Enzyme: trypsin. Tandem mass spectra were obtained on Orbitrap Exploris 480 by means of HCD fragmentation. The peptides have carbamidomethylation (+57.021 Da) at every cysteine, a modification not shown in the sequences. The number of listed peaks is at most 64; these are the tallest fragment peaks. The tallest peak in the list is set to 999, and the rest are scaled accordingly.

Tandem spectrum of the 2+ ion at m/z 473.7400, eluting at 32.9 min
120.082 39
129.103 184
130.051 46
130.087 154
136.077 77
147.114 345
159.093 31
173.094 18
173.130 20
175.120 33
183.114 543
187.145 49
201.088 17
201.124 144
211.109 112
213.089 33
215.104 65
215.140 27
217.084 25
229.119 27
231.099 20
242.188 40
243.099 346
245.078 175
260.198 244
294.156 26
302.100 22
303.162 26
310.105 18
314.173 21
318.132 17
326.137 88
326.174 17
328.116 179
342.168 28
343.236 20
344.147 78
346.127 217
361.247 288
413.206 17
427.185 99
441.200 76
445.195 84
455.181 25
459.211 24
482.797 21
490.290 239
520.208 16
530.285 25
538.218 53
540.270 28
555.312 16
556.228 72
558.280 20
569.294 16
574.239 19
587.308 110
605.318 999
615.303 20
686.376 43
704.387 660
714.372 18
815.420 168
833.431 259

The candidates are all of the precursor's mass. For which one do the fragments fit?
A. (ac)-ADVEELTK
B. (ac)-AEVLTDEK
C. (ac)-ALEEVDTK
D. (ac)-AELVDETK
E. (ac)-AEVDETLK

E, (ac)-AEVDETLK.

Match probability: 0.99
Peaks accounted for:
y1-H2O: 129.103
y1-NH3: 130.087
y1: 147.114
int TL-CO: 187.145
int EV-CO: 201.124
int EV-H2O: 211.109
int ET-H2O: 213.089
a2: 215.104
int TL: 215.140
int DE-CO: 217.084
int EV: 229.119
int ET: 231.099
y2-H2O: 242.188
b2: 243.099
int DE: 245.078
y2: 260.198
y5-H2O++: 294.156
y5++: 303.162
a3: 314.173
int EVD-H2O: 326.137
int DET-H2O: 328.116
b3: 342.168
y3-H2O: 343.236
int EVD: 344.147
int DET: 346.127
y3: 361.247
int VDET: 445.195
int DETL: 459.211
y4: 490.290
y5-H2O: 587.308
y5: 605.318
y6-H2O: 686.376
y6: 704.387
y7-H2O: 815.420
y7: 833.431